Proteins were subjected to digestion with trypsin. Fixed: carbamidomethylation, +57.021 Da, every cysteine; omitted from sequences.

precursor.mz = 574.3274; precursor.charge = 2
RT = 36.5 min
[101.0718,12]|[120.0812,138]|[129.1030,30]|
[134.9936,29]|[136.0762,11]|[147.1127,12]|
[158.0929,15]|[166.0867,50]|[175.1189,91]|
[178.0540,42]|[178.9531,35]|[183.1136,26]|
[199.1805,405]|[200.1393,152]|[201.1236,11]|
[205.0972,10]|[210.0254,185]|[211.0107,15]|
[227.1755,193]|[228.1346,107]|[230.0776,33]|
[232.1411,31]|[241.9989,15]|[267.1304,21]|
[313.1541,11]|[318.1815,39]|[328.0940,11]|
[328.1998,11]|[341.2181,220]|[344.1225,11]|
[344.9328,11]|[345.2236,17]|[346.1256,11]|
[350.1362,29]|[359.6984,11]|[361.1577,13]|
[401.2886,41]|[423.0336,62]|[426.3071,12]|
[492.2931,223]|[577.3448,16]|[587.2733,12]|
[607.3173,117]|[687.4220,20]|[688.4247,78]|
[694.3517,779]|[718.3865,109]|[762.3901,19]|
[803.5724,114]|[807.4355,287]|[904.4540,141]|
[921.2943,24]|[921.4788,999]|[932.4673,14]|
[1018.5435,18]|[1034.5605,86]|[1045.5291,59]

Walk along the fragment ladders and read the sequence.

The precursor has m/z 574.3274 and charge 2+, which gives a neutral mass of 1146.640 Da.

We read the y series from the C-terminus, starting from water plus a proton (19.018):
y1 175.1189: +156.1011 = R
y2 232.1411: +57.0222 = G
y3 345.2236: +113.0825 = L/I
y4 492.2931: +147.0695 = F
y5 607.3173: +115.0242 = D
y6 694.3517: +87.0344 = S
y7 807.4355: +113.0838 = L/I
y8 921.4788: +114.0433 = N
y9 1034.5605: +113.0817 = L/I
The whole peptide (MH+) lies 113.09 above the last y ion, matching L/I

With a proton (1.007) as the starting point, the b ladder from the N-terminus reads:
b2 227.1755: +226.1682 = tentatively L/I + L/I
b3 341.2181: +114.0426 = N

LLNISDFLGR, calculated mass 1146.640 Da, is the peptide that was matched. Telling L from I takes more than these masses.

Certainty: 0.99
Identified fragments:
y1: 175.1189
y2: 232.1411
y3: 345.2236
y4: 492.2931
y5: 607.3173
y6: 694.3517
y7: 807.4355
y8: 921.4788
y9: 1034.5605
b2: 227.1755
b3: 341.2181
y1-NH3: 158.0929
y3-NH3: 328.1998
y8-NH3: 904.4540
a2: 199.1805
internal IS-H2O: 183.1136
internal LN-CO: 200.1393
internal IS: 201.1236
internal LN: 228.1346
internal FLG: 318.1815
internal SDF: 350.1362
Imm-F: 120.0812